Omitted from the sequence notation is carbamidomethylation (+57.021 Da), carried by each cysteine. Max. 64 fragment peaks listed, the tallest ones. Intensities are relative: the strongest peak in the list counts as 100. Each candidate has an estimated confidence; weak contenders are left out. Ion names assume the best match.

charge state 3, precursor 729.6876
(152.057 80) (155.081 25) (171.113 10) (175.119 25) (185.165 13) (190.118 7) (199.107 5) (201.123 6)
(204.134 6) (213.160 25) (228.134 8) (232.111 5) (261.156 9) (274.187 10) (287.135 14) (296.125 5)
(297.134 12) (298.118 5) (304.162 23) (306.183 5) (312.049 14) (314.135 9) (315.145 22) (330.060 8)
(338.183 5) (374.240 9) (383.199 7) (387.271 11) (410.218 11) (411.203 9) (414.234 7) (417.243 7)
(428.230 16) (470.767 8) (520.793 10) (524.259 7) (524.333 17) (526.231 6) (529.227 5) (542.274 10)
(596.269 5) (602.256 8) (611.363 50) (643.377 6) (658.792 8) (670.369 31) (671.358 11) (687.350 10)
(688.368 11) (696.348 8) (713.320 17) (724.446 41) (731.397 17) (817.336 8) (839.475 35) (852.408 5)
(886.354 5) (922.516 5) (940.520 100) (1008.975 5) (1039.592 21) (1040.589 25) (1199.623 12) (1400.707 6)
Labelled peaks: 175.12: y1 | 274.19: y2 | 387.27: y3 | 524.33: y4 | 611.36: y5 | 306.18: y5++ | 724.45: y6 | 839.48: y7 | 940.52: y8 | 470.77: y8++ | 1039.59: y9 | 1199.62: y10 | 1400.71: y12 | 922.52: y8-H2O | 596.27: b6-NH3 | 296.13: internal PTD-H2O | 314.14: internal PTD | 338.18: internal ISH | 529.23: internal PTDGAS | 1040.59: y9 13C
Peptide call: [+43.0058]-KPTDGASSSNCVTDISHLVR (confidence 0.99)
Elemental formula: C88H147N29O34S | Calculated mass: 2186.0386 Da | Protein: Nuclear autoantigenic sperm protein (NASP, P49321) | Species: Homo sapiens | Precursor neutral mass: 2186.041 Da

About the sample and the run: The sample analysed here came from Homo sapiens. Experimental condition: material: lung tissue; clinical group: lung squamous cell carcinoma tumor; method: label-free LC-MS/MS, Q Exactive, basic reversed-phase fractionation; fraction: bRPLC fraction 05. Digestion protease: trypsin. MS/MS fragmentation: HCD.